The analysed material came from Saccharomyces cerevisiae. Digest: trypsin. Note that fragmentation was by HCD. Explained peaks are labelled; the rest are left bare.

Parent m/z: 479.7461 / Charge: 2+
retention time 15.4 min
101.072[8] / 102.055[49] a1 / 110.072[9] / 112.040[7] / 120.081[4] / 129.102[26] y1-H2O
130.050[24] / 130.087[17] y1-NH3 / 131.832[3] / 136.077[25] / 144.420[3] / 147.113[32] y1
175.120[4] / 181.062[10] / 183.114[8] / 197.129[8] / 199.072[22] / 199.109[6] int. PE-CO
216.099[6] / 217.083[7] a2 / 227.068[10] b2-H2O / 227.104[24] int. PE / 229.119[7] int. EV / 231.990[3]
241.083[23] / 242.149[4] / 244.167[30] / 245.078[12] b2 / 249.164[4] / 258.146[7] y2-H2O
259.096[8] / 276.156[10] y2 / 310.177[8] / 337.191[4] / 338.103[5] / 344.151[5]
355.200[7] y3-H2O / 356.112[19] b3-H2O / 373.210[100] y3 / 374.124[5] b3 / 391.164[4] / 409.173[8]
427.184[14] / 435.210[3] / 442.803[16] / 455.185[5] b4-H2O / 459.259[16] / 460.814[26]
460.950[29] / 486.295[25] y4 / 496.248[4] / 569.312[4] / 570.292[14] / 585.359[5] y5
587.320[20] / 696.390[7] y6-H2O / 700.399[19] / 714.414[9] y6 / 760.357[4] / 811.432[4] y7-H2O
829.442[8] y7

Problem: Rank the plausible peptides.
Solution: EDEVIPEK
Chance of being right: 90%
Alternative assignments: n/a